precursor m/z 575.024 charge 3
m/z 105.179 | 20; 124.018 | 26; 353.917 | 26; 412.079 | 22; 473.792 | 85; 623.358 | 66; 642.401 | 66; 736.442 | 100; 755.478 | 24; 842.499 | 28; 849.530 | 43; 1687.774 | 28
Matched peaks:
| m/z | ion |
|---|---|
| 642.401 | y6 |
| 755.478 | y7 +L |
| 842.499 | y8 +S |
Assignment: LAVLAQALTSLGSPLIR
Reliability: 60%
Alternative assignments: nothing close

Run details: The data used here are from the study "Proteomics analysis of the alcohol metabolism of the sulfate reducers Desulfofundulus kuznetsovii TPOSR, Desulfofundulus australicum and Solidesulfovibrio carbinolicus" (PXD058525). The sample: material: cells; genotype: wild type; treatment: electron donor: ethanol; dose: 20 mM; medium: sulfate basal medium with cobalt and vitamin B12; time: mid-exponential phase. Protease for the digest: trypsin. Instrument: Orbitrap Exploris 480, HCD.